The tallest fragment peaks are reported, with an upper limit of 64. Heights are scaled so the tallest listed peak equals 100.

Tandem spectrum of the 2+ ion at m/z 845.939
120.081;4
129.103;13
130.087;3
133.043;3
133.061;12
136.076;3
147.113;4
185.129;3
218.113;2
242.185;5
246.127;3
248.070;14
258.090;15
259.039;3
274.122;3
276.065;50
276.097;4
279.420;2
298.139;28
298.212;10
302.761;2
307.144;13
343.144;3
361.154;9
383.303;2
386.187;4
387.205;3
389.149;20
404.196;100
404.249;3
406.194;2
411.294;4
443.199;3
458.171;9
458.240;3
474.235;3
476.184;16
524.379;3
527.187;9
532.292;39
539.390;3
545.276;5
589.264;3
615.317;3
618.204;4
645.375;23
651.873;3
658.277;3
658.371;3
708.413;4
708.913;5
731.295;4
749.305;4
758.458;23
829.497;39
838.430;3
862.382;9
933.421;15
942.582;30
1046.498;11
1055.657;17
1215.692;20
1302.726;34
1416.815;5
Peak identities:
147.113: y1+
307.144: y2+
404.196: y3+
532.292: y4+
645.375: y5+
758.458: y6+
829.497: y7+
942.582: y8+
1055.657: y9+
1215.692: y10+
1302.726: y11+
651.873: y11++
708.413: y12++
276.065: b2+
389.149: b3+
476.184: b4+
749.305: b6+
862.382: b7+
933.421: b8+
1046.498: b9+
129.103: y1-H2O+
130.087: y1-NH3+
386.187: y3-H2O+
458.171: b4-H2O+
618.204: b5-H2O+
248.070: a2+
361.154: a3+
185.129: int LA
242.185: int LK
246.127: int C[Carbamidomethyl]L-CO
258.090: int PC[Carbamidomethyl]
274.122: int C[Carbamidomethyl]L
298.212: int LLA
387.205: int C[Carbamidomethyl]LL
411.294: int LLAL
458.240: int C[Carbamidomethyl]LLA
474.235: int LSC[Carbamidomethyl]L
133.043: immonium C(cam)
708.913: y12++ isotope
Ranked matches:
* DC[Carbamidomethyl]LSC[Carbamidomethyl]LLALLKPC[Carbamidomethyl]K [0.99]
Chemical formula: C72H127N19O21S3 | Calculated mass: 1689.8616 Da | Share of listed intensity explained: 83% | Cleavages seen: 12 of 13 | Organism: Homo sapiens | Neutral mass: 1689.863 Da | Residues whose order the peaks leave open: D1-C2

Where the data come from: Sample origin: Homo sapiens. Recorded for this sample: material: peripheral blood mononuclear cell nuclear extract; treatment: none (nuclear proteome); extract: nuclear extract, FASP digest; method: label-free, SAX fractionation; fraction: SAX pH 4. Proteins were digested with trypsin. Fragmentation used: HCD.